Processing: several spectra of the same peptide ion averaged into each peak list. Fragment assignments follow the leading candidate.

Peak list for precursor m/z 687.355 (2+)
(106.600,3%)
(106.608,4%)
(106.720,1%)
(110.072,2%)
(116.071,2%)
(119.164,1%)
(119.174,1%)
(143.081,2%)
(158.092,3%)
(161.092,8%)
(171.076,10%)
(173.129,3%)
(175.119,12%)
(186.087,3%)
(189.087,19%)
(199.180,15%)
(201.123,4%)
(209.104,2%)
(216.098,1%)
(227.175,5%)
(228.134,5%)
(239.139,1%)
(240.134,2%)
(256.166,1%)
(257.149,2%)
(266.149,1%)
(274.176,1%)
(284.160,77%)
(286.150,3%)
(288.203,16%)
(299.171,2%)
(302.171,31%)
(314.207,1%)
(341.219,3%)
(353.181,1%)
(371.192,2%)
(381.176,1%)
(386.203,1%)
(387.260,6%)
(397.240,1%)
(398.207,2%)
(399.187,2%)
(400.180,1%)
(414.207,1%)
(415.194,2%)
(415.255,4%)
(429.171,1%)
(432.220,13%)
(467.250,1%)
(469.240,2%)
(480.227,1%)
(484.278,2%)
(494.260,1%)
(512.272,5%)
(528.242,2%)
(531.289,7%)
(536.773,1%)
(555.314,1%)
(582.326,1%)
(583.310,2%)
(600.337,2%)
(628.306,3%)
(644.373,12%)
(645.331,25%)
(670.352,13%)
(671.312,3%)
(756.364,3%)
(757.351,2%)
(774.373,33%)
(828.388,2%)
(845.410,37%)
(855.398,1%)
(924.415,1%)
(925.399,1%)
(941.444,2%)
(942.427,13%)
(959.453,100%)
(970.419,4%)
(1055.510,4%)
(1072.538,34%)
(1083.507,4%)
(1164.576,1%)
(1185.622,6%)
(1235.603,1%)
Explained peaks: 175.12: y1 +R; 432.22: y3 +EQ; 531.29: y4 +V; 645.33: y5 +N; 774.37: y6 +E; 845.41: y7 +A; 959.45: y8 +N; 480.23: y8^2+; 1072.54: y9 +I; 536.77: y9^2+; 1185.62: y10 +L; 189.09: b2 +TS; 302.17: b3 +L; 415.26: b4 +I; 600.34: b6 +NA; 158.09: y1-NH3; 286.15: y2-NH3; 414.21: y3-H2O; 415.19: y3-NH3; 628.31: y5-NH3; 756.36: y6-H2O; 757.35: y6-NH3; 828.39: y7-NH3; 941.44: y8-H2O; 942.43: y8-NH3; 1055.51: y9-NH3; 171.08: b2-H2O; 284.16: b3-H2O; 512.27: b5-NH3; 582.33: b6-H2O; 583.31: b6-NH3; 161.09: a2; 274.18: a3; 387.26: a4; 173.13: SL-CO internal; 186.09: NA internal; 199.18: LI-CO internal; 201.12: SL internal; 227.18: LI internal; 228.13: IN internal; 299.17: INA internal; 314.21: SLI internal; 341.22: LIN internal; 429.17: NAEN internal
What it could be:
* TSLINAENVEQR (almost certain)
PTMs: none
Theoretical neutral mass: 1372.6947 Da
Backbone bonds with an ion: 9 of 11

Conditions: The biological source of the sample is Escherichia coli. The fragmentation method was HCD.